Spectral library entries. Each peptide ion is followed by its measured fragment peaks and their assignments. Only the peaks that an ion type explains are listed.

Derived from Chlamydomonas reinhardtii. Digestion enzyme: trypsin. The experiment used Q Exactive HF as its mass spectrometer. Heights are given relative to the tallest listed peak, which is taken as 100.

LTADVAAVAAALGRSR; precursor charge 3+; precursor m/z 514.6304
{175.120, 2} y(1)
{187.144, 7} a(2)
{197.129, 5} b(2)-H2O
{215.140, 4} b(2)
{242.150, 5} int. VAA
{268.166, 2} b(3)-H2O
{286.140, 6} int. ADV
{288.119, 5} int. TAD
{313.189, 3} int. AAVA
{357.177, 7} int. ADVA
{401.239, 2} y(8)++
{450.773, 7} y(9)++
{458.246, 4} y(4)-NH3
{475.274, 2} y(4)
{486.292, 16} y(10)++
{521.811, 43} y(11)++
{571.344, 65} y(12)++
{588.358, 2} y(5)
{628.858, 40} y(13)++
{642.370, 9} y(6)-NH3
{659.398, 6} y(6)
{664.377, 100} y(14)++
{705.895, 4} y(15)-H2O++
{713.411, 19} y(7)-NH3
{714.900, 64} y(15)++
{730.433, 14} y(7)
{784.445, 31} y(8)-NH3
{801.468, 22} y(8)
{883.512, 15} y(9)-NH3
{900.533, 14} y(9)
{954.550, 15} y(10)-NH3
{971.574, 14} y(10)
{1025.584, 10} y(11)-NH3
{1042.612, 7} y(11)
Estimated confidence: 99%

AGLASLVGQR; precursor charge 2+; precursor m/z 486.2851
{158.093, 2} y(1)-NH3
{173.129, 6} int. SL-CO
{175.119, 9} y(1)
{201.125, 4} int. SL
{242.150, 12} b(3)
{329.185, 2} int. GLAS
{343.172, 2} y(3)-NH3
{360.198, 15} y(3)
{442.242, 3} y(4)-NH3
{459.266, 26} y(4)
{572.352, 21} y(5)
{659.384, 93} y(6)
{730.420, 100} y(7)
Estimated confidence: 99%

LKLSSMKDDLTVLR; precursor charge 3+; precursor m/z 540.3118
{175.120, 12} y(1)
{480.280, 9} y(8)++
{488.319, 27} y(4)
{601.402, 31} y(5)
{632.831, 24} y(11)++
{689.371, 56} y(12)++
{716.427, 33} y(6)
{831.459, 100} y(7)
Estimated confidence: 99%